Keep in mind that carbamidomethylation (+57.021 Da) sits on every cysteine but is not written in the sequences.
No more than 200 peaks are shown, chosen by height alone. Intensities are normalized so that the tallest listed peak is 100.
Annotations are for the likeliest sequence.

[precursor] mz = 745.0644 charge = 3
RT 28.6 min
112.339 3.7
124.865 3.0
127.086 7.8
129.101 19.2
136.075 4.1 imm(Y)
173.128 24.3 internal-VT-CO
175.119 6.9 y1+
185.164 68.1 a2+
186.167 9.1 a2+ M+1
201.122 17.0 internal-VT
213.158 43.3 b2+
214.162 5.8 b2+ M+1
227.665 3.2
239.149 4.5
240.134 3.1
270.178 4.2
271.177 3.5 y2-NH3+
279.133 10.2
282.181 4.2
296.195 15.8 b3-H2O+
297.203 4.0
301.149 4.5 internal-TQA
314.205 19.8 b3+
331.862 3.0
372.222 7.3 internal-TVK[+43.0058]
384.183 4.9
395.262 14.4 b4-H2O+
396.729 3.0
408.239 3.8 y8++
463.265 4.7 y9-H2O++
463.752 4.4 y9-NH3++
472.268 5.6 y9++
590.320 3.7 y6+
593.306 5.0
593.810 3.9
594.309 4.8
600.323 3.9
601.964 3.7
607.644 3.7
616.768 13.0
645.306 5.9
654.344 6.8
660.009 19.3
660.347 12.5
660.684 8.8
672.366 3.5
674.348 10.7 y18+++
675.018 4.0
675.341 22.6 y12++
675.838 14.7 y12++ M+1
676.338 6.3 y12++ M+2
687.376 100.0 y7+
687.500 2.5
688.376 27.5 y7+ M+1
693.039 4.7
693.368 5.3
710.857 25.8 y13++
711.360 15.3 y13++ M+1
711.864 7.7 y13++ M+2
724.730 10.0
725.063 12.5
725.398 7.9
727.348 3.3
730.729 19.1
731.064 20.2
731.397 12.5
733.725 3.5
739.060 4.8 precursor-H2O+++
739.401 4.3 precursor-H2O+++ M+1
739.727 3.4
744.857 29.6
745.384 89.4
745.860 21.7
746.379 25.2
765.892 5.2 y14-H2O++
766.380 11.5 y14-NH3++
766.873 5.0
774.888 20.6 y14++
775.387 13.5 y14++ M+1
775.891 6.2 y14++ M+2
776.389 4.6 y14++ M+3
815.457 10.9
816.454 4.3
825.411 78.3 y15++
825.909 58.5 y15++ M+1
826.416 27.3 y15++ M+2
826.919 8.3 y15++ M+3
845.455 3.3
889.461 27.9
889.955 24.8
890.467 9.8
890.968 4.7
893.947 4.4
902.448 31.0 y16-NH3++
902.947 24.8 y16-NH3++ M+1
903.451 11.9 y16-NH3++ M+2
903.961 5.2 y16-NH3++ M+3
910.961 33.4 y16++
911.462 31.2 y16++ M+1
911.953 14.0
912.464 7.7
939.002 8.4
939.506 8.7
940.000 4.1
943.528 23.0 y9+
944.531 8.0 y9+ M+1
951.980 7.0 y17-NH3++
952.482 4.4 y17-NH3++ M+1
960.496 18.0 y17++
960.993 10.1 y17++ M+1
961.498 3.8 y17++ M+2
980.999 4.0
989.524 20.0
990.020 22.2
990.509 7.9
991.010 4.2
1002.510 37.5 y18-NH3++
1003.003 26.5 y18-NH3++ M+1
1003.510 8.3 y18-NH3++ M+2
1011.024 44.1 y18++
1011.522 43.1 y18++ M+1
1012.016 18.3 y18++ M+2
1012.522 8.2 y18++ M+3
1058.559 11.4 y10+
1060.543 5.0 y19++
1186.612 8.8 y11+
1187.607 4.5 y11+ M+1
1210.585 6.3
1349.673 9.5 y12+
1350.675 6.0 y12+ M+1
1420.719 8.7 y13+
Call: IVTVK[+43.0058]TQAYQDQKPGTSGLR (90%)
Elemental formula: C96H161N29O32
Precursor mass error: -6.7 ppm
Explained intensity: 65%
Bond coverage: 15 of 19
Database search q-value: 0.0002
Source protein: Phosphoglucomutase-1 (PGM1, P36871)
Location: 4-23

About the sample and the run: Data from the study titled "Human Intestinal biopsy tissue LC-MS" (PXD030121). Sample organism: Homo sapiens. Sample conditions: material: colon biopsy tissue; clinical group: severe ulcerative colitis; treatment: none (no infliximab history). Digestion was done with trypsin. MS/MS on Orbitrap Exploris 480, fragmentation by HCD.